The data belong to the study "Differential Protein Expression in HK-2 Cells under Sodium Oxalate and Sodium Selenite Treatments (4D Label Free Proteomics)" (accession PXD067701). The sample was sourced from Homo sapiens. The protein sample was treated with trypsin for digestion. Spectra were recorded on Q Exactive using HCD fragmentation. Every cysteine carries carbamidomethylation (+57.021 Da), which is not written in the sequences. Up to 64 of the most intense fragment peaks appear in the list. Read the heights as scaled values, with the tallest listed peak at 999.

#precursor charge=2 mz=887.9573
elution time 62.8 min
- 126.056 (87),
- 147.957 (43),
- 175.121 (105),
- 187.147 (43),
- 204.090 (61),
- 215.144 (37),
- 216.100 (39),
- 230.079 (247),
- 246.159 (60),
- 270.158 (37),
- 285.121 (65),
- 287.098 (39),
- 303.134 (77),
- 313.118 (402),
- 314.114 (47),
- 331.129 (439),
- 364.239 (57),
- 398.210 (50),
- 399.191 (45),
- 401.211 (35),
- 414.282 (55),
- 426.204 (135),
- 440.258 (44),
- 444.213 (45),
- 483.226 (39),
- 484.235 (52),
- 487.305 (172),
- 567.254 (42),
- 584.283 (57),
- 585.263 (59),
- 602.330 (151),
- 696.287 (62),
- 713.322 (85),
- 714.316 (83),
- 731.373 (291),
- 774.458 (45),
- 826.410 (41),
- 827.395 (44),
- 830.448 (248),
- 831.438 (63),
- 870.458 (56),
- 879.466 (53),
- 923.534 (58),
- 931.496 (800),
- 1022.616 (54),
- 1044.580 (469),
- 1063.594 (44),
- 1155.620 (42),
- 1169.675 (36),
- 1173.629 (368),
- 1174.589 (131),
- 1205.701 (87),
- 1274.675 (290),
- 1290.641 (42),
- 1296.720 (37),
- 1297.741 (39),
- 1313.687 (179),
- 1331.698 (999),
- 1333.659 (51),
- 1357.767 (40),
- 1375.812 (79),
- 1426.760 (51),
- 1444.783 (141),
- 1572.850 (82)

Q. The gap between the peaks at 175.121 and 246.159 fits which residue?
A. Spacing 71.038 -> alanine (A), residue mass 71.037.

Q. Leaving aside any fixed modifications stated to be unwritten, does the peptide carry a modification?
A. No reportable modification.

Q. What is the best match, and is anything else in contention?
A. DNTLGTEITVEDQLAR
Estimated confidence: very strong, 99%
Next best: none

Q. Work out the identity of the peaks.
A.
ion	m/z
y1	175.121
y2	246.159
y4	487.305
y5	602.330
y6	731.373
y7	830.448
y8	931.496
y9	1044.580
y10	1173.629
y11	1274.675
y12	1331.698
y13	1444.783
b2	230.079
b3	331.129
b4	444.213
y10-18	1155.620
y12-18	1313.687
y13-18	1426.760
b3-18	313.118
b4-18	426.204
b5-18	483.226
b6-17	585.263
b7-18	713.322
b8-18	826.410
b8-17	827.395
a3	303.134
int. TL-28	187.147
int. TL	215.144
int. NT	216.100
int. LGTE	401.211

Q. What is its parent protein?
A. Non-selective voltage-gated ion channel VDAC1 (VDAC1, P21796), residues 78 to 93.

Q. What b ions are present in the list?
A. b2, b3 and b4.

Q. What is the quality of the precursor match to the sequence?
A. Theoretical m/z = 887.9445, thus error = +14.4 ppm.

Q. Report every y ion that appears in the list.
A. y1, y2, y4, y5, y6, y7, y8, y9, y10, y11, y12 and y13.